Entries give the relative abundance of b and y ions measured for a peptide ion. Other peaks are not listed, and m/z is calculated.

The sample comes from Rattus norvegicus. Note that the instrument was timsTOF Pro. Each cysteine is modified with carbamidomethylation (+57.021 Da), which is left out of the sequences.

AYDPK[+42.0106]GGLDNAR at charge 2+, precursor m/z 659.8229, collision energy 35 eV
{235.108, 12%} [b2]
{246.156, 9%} [y2]
{350.135, 19%} [b3]
{360.199, 8%} [y3]
{447.187, 11%} [b4]
{475.226, 27%} [y4]
{588.310, 8%} [y5]
{617.293, 18%} [b5]
{645.331, 28%} [y6]
{674.314, 8%} [b6]
{702.353, 100%} [y7]
{731.336, 8%} [b7]
{844.420, 6%} [b8]
{872.458, 8%} [y8]
{959.447, 4%} [b9]
{969.511, 54%} [y9]
{1084.538, 18%} [y10]
{1247.601, 2%} [y11]

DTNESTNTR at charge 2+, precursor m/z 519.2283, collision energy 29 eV
{331.125, 65%} [b3]
{390.210, 76%} [y3]
{491.257, 100%} [y4]
{578.289, 46%} [y5]
{707.332, 89%} [y6]
{821.375, 73%} [y7]

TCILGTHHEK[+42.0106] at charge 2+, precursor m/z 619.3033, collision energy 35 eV
{262.086, 61%} [b2]
{318.166, 59%} [y2]
{375.170, 61%} [b3]
{455.225, 44%} [y3]
{592.284, 71%} [y4]
{693.331, 41%} [y5]
{750.353, 100%} [y6]
{783.382, 72%} [b7]
{863.437, 20%} [y7]
{976.521, 84%} [y8]
{1049.483, 42%} [b9]
{1136.552, 48%} [y9]

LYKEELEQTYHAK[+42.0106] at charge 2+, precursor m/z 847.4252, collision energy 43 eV
{397.219, 100%} [y3]
{534.292, 54%} [b4]
{560.283, 90%} [y4]
{661.330, 54%} [y5]
{663.335, 50%} [b5]
{776.419, 63%} [b6]
{789.389, 38%} [y6]
{905.461, 26%} [b7]
{918.432, 10%} [y7]
{1031.516, 56%} [y8]
{1134.568, 47%} [b9]
{1160.558, 98%} [y9]
{1289.601, 43%} [y10]

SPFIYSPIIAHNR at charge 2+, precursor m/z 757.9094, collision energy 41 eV
{332.160, 48%} [b3]
{445.245, 100%} [b4]
{497.258, 93%} [y4]
{608.308, 69%} [b5]
{695.340, 74%} [b6]
{820.479, 90%} [y7]
{907.511, 53%} [y8]
{1018.561, 29%} [b9]
{1070.574, 44%} [y9]
{1183.658, 69%} [y10]

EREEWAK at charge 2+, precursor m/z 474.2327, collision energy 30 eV
{218.150, 14%} [y2]
{286.151, 10%} [b2]
{404.229, 7%} [y3]
{415.194, 13%} [b3]
{533.272, 6%} [y4]
{544.236, 87%} [b4]
{662.314, 6%} [y5]
{730.315, 90%} [b5]
{801.353, 100%} [b6]
{818.416, 4%} [y6]

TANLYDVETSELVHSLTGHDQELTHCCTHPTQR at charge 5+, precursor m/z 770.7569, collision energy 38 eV
{287.135, 42%} [b3]
{400.219, 36%} [b4]
{501.278, 27%} [y4]
{563.282, 100%} [b5]
{638.337, 46%} [y5]
{678.309, 30%} [b6]
{739.385, 14%} [y6]
{834.372, 34%} [y13++]
{891.886, 43%} [y14++]
{988.926, 25%} [y16++]
{1039.450, 42%} [y17++]
{1139.508, 53%} [y19++]
{1208.037, 33%} [y20++]
{1257.572, 38%} [y21++]

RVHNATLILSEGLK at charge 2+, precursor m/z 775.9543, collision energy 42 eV
{260.197, 24%} [y2]
{317.218, 100%} [y3]
{393.236, 63%} [b3]
{446.261, 42%} [y4]
{533.293, 48%} [y5]
{578.316, 53%} [b5]
{646.377, 71%} [y6]
{759.461, 25%} [y7]
{792.448, 66%} [b7]
{905.532, 27%} [b8]
{973.593, 46%} [y9]
{1018.616, 49%} [b9]
{1105.648, 23%} [b10]
{1158.673, 37%} [y11]
{1234.690, 8%} [b11]
{1291.712, 19%} [b12]
{1404.796, 8%} [b13]

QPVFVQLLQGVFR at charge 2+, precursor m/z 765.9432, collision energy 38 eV
{478.277, 100%} [y4]
{606.336, 76%} [y5]
{719.420, 13%} [y6]
{812.466, 71%} [b7]
{832.504, 71%} [y7]
{960.562, 70%} [y8]
{1059.631, 53%} [y9]
{1206.699, 64%} [y10]
{1209.699, 12%} [b11]

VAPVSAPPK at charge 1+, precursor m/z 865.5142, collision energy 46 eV
{268.166, 6%} [b3]
{341.218, 5%} [y3]
{412.255, 5%} [y4]
{499.287, 8%} [y5]
{525.303, 39%} [b6]
{598.356, 6%} [y6]
{695.409, 70%} [y7]
{766.446, 100%} [y8]

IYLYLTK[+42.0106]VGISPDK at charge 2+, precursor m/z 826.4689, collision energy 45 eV
{277.155, 62%} [b2]
{359.193, 54%} [y3]
{390.239, 56%} [b3]
{446.225, 69%} [y4]
{553.302, 38%} [b4]
{559.309, 40%} [y5]
{616.330, 100%} [y6]
{715.398, 30%} [y7]
{767.434, 15%} [b6]
{885.504, 43%} [y8]
{937.539, 58%} [b7]
{986.552, 61%} [y9]
{1036.608, 35%} [b8]
{1099.636, 39%} [y10]
{1262.699, 61%} [y11]
{1375.783, 26%} [y12]